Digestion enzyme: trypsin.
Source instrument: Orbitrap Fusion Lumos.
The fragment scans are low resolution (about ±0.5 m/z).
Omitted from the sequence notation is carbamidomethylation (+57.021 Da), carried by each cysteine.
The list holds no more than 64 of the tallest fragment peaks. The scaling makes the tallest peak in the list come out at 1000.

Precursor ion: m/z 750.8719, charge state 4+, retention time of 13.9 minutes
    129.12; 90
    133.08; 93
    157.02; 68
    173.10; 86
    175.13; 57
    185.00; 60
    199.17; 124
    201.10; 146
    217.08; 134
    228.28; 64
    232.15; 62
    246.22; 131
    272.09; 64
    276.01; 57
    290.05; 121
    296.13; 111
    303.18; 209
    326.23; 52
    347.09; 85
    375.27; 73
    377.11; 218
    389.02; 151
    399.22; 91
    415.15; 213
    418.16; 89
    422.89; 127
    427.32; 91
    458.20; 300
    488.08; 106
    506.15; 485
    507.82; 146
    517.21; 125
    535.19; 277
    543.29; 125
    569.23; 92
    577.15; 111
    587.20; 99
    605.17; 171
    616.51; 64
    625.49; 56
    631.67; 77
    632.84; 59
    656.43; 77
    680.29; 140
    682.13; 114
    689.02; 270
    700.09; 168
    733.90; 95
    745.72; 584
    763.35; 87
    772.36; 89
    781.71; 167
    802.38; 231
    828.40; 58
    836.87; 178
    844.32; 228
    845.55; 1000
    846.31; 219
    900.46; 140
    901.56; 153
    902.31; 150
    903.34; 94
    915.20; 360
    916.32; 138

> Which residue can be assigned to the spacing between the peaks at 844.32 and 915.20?
Gap: 70.88 | Match: alanine (A) | Residue mass: 71.04

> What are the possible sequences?
1. RGPEECDAVALLSLINSCDHFVVDRK [confident]

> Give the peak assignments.
303.18 -> y2, 418.16 -> y3, 517.21 -> y4, 616.51 -> y5, 763.35 -> y6, 900.46 -> y7, 689.02 -> y11^2+, 802.38 -> y13^2+, 535.19 -> y13^3+, 845.55 -> y14^2+, 569.23 -> b5, 844.32 -> b7, 422.89 -> b7^2+, 915.20 -> b8, 458.20 -> b8^2+, 507.82 -> b9^2+, 543.29 -> b10^2+, 656.43 -> b12^2+, 700.09 -> b13^2+, 129.12 -> a1 or y1-H2O, 916.32 -> b8 M+1